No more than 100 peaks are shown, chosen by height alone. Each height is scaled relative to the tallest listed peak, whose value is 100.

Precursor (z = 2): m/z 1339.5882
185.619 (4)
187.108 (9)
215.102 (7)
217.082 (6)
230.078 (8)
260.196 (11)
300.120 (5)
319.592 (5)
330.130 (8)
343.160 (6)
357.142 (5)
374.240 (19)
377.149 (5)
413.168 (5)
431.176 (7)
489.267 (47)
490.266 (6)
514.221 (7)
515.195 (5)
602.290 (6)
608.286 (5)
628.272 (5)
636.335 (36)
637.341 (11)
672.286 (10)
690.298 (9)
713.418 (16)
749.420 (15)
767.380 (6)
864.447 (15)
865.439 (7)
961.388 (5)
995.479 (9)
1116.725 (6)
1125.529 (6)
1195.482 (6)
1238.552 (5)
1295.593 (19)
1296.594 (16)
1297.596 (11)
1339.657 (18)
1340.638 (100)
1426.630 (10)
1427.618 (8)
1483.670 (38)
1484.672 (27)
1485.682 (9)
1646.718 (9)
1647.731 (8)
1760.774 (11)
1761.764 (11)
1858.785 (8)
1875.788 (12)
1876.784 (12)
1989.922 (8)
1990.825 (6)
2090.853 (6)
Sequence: DVDTTGTLDNYGMGNEMDIFN(+0.98)NLK - 0.90; DVDTTGTLDNYGMGNEMDIFNN(+0.98)LK - 0.05
The peaks do not settle the modification site.
PTMs: deamidation on N21 | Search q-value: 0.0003
Annotation, taking the likeliest candidate:
y4	489.267
y5	636.335
y11	1295.593
y3	374.240
y11 M+1	1296.594
y7	864.447
y6	749.420
y16	1875.788
y16 M+1	1876.784
y2	260.196
y15	1760.774
y5 M+1	637.341
y15 M+1	1761.764
y11 M+2	1297.596
b7-H2O	672.286
y12	1426.630
y8	995.479
y14	1646.718
a2	187.108
b7	690.298
int. DN	230.078
b3	330.130
y14 M+1	1647.731
b2	215.102
b4	431.176
int. DT	217.082
int. LDN	343.160
y4 M+1	490.266
b4-H2O	413.168

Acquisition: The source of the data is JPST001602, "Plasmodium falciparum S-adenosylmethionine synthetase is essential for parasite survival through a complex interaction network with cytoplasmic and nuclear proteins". Sample details: organism: Plasmodium falciparum; strain: NF54; extract: streptavidin pull-down of biotinylated proteins; method: nanoLC-MS/MS Orbitrap Exploris 480 DDA positive mode. Enzyme: trypsin. Peptide fragmentation: HCD.